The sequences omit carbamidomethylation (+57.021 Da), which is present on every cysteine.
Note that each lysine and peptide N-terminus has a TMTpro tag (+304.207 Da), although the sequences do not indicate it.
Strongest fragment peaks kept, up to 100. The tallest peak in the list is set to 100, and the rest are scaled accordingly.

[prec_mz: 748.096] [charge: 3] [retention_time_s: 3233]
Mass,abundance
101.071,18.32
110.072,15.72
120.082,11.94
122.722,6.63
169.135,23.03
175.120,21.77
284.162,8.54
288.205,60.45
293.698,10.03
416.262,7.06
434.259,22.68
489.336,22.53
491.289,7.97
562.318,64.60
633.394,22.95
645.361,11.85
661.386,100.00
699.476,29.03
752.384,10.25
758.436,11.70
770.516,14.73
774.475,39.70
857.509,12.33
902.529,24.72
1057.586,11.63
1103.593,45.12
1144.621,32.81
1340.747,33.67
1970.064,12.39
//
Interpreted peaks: 175.120: y1 +R | 288.205: y2 +I | 645.361: y5 +ELD | 758.436: y6 +L | 857.509: y7 +V | 1057.586: y9 +AE | 1144.621: y10 +S | 1340.747: y12 +PV | 434.259: b1 +E | 562.318: b2 +Q | 661.386: b3 +V | 774.475: b4 +L | 902.529: b5 +Q | 633.394: a3 | 284.162: internal PVS | 101.071: imm. Q
Possible sequences:
  EQVLQPVSAEVLELDIR, 0.99
PTMs: only the fixed ones
Molecular formula: C93[13C]7H169N23[15N]2O32
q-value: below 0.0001
Source protein: Guanine nucleotide-binding protein-like 1 (Gnl1, P36916)
Position in protein: 102-118
Organism: Mus musculus
Neutral mass: 2241.266 Da
Order not fixed by the main ion series: P6-V7, A9-E10, E13-D15
Further peaks fit a co-eluting peptide: IAPLAEGALPYNLAELQR (3+, m/z 748.43): 416.262: y3 | 489.336: b2 | 699.476: b4 | 770.516: b5 | 1103.593: y9

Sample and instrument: This one is from Mus musculus. Proteins were subjected to digestion with trypsin. Data acquired on Orbitrap Fusion Lumos.